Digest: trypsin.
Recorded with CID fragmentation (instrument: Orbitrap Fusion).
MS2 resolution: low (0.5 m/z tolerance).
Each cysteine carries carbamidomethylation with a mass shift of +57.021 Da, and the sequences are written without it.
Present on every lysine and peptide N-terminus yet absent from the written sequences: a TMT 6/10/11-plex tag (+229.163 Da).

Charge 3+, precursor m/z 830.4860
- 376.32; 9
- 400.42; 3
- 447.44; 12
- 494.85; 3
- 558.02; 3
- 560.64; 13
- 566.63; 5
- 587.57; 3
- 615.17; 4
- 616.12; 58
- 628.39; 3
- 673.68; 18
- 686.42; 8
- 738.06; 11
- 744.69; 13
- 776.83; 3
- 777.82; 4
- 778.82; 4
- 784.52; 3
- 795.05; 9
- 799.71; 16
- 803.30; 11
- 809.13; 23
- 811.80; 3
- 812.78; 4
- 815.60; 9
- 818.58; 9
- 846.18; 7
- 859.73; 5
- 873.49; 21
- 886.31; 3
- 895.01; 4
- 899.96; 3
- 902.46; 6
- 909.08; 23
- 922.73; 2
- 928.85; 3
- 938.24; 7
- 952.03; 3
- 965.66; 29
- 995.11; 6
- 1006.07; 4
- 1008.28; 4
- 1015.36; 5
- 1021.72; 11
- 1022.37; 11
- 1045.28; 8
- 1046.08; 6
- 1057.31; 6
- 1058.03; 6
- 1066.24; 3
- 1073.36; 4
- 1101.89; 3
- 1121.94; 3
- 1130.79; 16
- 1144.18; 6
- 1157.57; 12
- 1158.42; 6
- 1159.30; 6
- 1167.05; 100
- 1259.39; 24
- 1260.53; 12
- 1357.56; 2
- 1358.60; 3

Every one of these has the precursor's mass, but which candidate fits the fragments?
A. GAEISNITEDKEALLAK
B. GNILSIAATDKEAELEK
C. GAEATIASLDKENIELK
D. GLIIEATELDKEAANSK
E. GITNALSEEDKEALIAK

GITNALSEEDKEALIAK, candidate E.

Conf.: 0.99
Interpreted peaks: y1+ 376.32, b2+ 400.42, y2+ 447.44, y3+ 560.64, y7++ 616.12, y4+ or y8++ 673.68, b5+ 686.42, y9++ 738.06, y5+ 744.69, b6+ 799.71, b11++ 809.13, y11++ 846.18, y6+ or b12++ 873.49, b13++ 909.08, y13++ 938.24, b14++ 965.66, y14++ 995.11, b15++ 1022.37